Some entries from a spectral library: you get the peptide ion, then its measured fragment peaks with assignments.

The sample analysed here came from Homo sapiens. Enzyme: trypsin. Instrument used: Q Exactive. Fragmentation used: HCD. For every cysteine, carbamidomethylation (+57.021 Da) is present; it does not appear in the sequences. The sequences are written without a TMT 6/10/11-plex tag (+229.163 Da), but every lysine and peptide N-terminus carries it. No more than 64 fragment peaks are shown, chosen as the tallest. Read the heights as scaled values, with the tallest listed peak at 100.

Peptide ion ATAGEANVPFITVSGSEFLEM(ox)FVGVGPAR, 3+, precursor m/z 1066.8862
120.08	3	Imm-F
173.13	2	?
175.12	4	y1
186.09	5	internal AN
197.13	2	internal VP
215.14	2	internal IT
217.13	23	internal PF-CO
230.17	6	whole tag
233.16	2	?
245.13	39	internal PF
273.21	3	a1
301.21	5	b1
330.18	3	?
330.22	5	?
344.20	3	internal VPF
358.21	11	internal PFI
365.70	6	?
383.20	4	y4-NH3
400.23	5	y4
402.26	6	b2
422.72	5	?
441.25	25	?
459.26	7	internal PFIT
472.26	18	?
473.29	8	b3
499.30	2	y5
520.78	2	?
530.31	7	b4
540.32	3	?
556.32	22	y6
631.36	4	a5
655.39	3	y7
659.36	33	b5
702.40	3	a6
730.39	27	b6
802.46	4	y8
812.44	3	?
816.44	6	a7
843.44	4	?
844.44	100	b7
868.47	14	?
885.50	4	y9-CH4SO
899.51	3	?
915.51	16	a8
925.49	3	b8-H2O
942.50	3	?
943.50	89	b8
1014.54	13	y10-CH4SO
1127.62	13	y11-CH4SO
1187.63	11	b10
1274.69	13	y12-CH4SO
1300.71	4	b11
1403.73	7	y13-CH4SO
1490.76	6	y14-CH4SO
1547.78	17	y15-CH4SO
1616.81	3	?
1634.82	29	y16-CH4SO
1733.88	9	y17-CH4SO
1817.92	2	?
1834.93	11	y18-CH4SO
2095.05	2	?
2193.13	3	?
2832.15	4	?
2832.81	3	?
Posterior probability: 99%

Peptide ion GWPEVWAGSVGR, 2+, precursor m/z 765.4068
120.08	12	?
136.08	11	?
158.09	11	y1-NH3
159.09	32	Imm-W
175.12	36	y1
176.16	4	?
183.15	4	?
186.15	8	?
188.16	13	?
198.09	4	?
199.11	4	internal PE-CO
213.09	6	?
215.11	10	y2-NH3
227.10	17	internal PE
230.17	100	whole tag
232.14	4	y2
248.18	31	?
258.12	4	internal WA
259.20	17	a1
287.19	83	b1
314.18	4	y3-NH3
326.17	22	internal PEV
365.24	7	?
376.28	30	?
445.28	71	a2
473.27	57	b2
475.26	9	y5
497.33	4	?
512.25	6	internal WPEV
528.28	3	y6-H2O
539.34	4	?
546.30	12	y6
568.36	10	?
570.38	4	?
583.28	8	internal PEVWA
636.39	27	?
660.38	8	?
671.37	3	a4
699.37	40	b4
732.38	16	y7
770.44	14	a5
773.45	9	?
783.45	8	?
798.44	31	b5
824.07	8	?
824.41	10	?
824.74	3	?
831.45	26	y8
869.49	14	?
960.48	4	y9
984.51	11	b6
1055.54	4	b7
1057.54	88	y10
1171.61	4	a9
1199.60	4	b9
1235.63	13	?
1236.60	10	?
1243.62	12	y11
1300.63	15	?
1354.64	4	?
1355.66	4	?
1371.68	25	?
1372.68	63	?
1375.69	22	?
Posterior probability: 99%